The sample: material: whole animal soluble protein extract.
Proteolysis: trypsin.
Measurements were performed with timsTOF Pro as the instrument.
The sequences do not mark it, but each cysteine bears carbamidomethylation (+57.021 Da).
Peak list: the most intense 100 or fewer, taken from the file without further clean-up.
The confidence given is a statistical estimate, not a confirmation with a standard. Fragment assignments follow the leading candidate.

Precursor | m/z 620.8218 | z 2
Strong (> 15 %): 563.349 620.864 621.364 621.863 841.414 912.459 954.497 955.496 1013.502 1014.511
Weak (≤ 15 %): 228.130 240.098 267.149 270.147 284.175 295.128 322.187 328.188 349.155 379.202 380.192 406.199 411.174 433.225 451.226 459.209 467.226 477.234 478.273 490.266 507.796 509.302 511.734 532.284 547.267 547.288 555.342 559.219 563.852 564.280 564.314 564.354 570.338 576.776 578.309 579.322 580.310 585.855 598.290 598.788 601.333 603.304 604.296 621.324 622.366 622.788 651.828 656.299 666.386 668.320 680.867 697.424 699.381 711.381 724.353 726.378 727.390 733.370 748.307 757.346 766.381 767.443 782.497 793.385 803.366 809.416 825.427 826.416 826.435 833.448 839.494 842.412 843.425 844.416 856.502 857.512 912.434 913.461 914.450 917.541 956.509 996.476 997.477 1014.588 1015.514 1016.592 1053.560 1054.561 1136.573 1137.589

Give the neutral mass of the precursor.
1239.629 Da, found by subtracting 1.00728 from the m/z and multiplying the difference by 2.

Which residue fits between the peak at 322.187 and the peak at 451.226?
It works out to 129.039, which fits glutamate (E) (residue mass 129.043).

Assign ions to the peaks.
{"322.187": "y2", "451.226": "y3", "564.314": "y4", "711.381": "y5", "825.427": "y6", "912.459": "y7", "1013.502": "y8", "228.130": "b2", "433.225": "y3-H2O", "547.288": "y4-NH3", "996.476": "y8-NH3", "826.435": "y6 isotope", "913.461": "y7 isotope", "997.477": "y8-NH3 isotope", "1014.511": "y8 isotope", "1015.514": "y8 2nd isotope"}

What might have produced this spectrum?
#1 NLTSNFLEFR [very high, 99%]

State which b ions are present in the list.
b2.

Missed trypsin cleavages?
It has none.

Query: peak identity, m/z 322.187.
At m/z 322.187 the ion is y2, which denotes the last 2 residues (FR), charge 1+.

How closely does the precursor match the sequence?
m/z (calc) = 620.8197; error = +3.4 ppm.